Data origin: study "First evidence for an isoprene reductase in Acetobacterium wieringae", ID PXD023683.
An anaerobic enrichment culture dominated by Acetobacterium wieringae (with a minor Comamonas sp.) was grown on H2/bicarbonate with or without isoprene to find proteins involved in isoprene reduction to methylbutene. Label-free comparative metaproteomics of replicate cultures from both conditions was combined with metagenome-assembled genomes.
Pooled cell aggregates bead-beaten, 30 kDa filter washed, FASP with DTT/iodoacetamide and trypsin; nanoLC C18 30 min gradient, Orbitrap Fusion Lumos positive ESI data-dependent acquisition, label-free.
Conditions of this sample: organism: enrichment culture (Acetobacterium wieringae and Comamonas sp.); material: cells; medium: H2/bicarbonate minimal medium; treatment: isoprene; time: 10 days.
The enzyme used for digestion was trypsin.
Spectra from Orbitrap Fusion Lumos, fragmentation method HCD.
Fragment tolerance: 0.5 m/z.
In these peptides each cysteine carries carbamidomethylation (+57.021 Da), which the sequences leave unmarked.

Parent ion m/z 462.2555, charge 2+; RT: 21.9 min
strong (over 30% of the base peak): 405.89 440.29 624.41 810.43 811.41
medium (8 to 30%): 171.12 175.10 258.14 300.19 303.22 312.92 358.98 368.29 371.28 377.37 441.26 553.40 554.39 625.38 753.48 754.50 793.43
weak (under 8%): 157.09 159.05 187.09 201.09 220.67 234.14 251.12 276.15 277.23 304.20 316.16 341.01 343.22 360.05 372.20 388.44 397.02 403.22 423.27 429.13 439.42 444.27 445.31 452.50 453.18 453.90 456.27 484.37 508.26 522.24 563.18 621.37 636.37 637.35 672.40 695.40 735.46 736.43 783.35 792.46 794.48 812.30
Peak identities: 175.10 -> y(1) | 303.22 -> y(2) | 440.29 -> y(3) | 553.40 -> y(4) | 277.23 -> y(4)^2 | 624.41 -> y(5) | 312.92 -> y(5)^2 | 753.48 -> y(6) | 377.37 -> y(6)^2 | 810.43 -> y(7) | 405.89 -> y(7)^2 | 171.12 -> b(2) | 300.19 -> b(3) | 371.28 -> b(4) | 484.37 -> b(5) | 621.37 -> b(6) | 423.27 -> y(3)-NH3 | 735.46 -> y(6)-H2O | 368.29 -> y(6)-H2O^2 | 792.46 -> y(7)-H2O | 793.43 -> y(7)-NH3 | 343.22 -> a(4) | 372.20 -> b(4) isotope | 441.26 -> y(3) isotope | 554.39 -> y(4) isotope | 625.38 -> y(5) isotope | 754.50 -> y(6) isotope | 794.48 -> y(7)-NH3 isotope | 811.41 -> y(7) isotope
Candidate: IGEAIHQR (99%)
Chemical formula: C39H66N14O12; Precursor mass error: -2.2 ppm; Bond coverage: 7 of 7; Order taken from the database: none